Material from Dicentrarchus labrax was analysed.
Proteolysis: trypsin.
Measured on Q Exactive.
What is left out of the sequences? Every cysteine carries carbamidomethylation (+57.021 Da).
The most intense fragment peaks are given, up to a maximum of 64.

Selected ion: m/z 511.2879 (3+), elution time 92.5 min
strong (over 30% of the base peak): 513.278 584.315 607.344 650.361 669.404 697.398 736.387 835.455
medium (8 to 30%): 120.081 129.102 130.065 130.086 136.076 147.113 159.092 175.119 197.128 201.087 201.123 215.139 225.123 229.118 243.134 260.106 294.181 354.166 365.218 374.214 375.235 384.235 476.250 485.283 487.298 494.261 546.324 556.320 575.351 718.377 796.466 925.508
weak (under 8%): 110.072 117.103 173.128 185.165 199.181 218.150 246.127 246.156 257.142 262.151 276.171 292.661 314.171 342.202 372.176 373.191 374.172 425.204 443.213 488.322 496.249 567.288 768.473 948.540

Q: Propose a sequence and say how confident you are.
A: RLNEALVEIEAFK
Confidence: 0.99
Could also be: none

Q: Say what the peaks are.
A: 147.113 (y(1)); 294.181 (y(2)); 365.218 (y(3)); 494.261 (y(4)); 607.344 (y(5)); 736.387 (y(6)); 835.455 (y(7)); 948.540 (y(8)); 384.235 (b(3)); 513.278 (b(4)); 257.142 (b(4)++); 584.315 (b(5)); 292.661 (b(5)++); 697.398 (b(6)); 796.466 (b(7)); 925.508 (b(8)); 129.102 (y(1)-H2O); 130.086 (y(1)-NH3); 276.171 (y(2)-H2O); 476.250 (y(4)-H2O); 718.377 (y(6)-H2O); 496.249 (b(4)-NH3); 567.288 (b(5)-NH3); 485.283 (a(4)); 556.320 (a(5)); 669.404 (a(6)); 768.473 (a(7)); 201.087 (internal EA); 201.123 (internal VE-CO); 215.139 (internal EI-CO); 225.123 (internal EI-H2O); 229.118 (internal VE); 243.134 (internal EI); 314.171 (internal EAL); 342.202 (internal LVE); 354.166 (internal EIE-H2O); 372.176 (internal EIE); 443.213 (internal EIEA); 120.081 (F immonium)

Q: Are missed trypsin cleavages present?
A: Missed after R1; count 1.

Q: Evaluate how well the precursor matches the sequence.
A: The theoretical value, m/z 511.2875, yields a relative error of +0.8 ppm.

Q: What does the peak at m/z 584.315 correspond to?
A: The peak at m/z 584.315 belongs to b(5), i.e. the first 5 residues (RLNEA), charge 1+.